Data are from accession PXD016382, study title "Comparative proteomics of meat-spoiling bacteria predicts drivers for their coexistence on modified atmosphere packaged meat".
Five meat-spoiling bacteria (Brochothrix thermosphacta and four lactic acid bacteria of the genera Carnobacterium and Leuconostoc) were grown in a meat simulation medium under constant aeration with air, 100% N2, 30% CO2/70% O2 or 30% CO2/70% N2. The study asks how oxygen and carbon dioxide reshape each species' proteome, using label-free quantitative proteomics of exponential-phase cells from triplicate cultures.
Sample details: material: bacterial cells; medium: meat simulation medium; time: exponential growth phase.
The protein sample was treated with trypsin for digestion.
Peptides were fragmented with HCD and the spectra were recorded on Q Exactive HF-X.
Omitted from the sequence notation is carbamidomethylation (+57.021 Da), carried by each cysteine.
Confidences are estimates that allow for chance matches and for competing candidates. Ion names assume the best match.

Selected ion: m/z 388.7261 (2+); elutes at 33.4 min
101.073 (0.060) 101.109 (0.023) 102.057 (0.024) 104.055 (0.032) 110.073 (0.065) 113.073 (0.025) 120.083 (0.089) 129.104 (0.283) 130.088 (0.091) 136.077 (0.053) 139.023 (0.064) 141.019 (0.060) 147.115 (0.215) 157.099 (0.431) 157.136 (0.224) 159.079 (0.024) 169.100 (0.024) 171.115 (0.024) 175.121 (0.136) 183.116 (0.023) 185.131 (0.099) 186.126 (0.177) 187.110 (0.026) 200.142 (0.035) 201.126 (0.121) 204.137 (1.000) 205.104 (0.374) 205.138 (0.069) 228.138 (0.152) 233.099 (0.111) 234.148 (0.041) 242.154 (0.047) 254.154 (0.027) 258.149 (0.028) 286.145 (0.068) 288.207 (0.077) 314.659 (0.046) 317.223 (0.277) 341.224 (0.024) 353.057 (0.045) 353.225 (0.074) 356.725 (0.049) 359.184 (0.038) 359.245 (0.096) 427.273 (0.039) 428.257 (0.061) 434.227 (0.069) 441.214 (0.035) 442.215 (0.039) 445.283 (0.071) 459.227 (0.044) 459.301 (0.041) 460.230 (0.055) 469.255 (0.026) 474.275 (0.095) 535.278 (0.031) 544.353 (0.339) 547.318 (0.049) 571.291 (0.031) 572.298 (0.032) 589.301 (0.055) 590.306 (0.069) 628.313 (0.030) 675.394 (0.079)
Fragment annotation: 147.115 y1 | 204.137 y2 | 317.223 y3 | 445.283 y4 | 544.353 y5 | 675.394 y6 | 233.099 b2 | 460.230 b4 | 129.104 y1-H2O | 130.088 y1-NH3 | 186.126 y2-H2O | 187.110 y2-NH3 | 427.273 y4-H2O | 428.257 y4-NH3 | 442.215 b4-H2O | 205.104 a2 | 171.115 IG internal | 200.142 VQ-CO internal | 228.138 VQ internal | 242.154 QI internal | 341.224 VQI internal | 101.073 Q immonium | 101.109 K immonium | 104.055 M immonium | 205.138 y2 13C
Rank 1: TMVQIGK
Chance of being right: 99%
Mods: none; Chemical formula: C33H61N9O10S; Calculated mass: 775.4262 Da; Bonds covered: 6 of 6
Probably co-isolated: KNESLDDALR/3 at m/z 387.54, with 175.121 y1 | 288.207 y2 | 359.245 y3 | 459.227 b4 | 474.275 y4 | 589.301 y5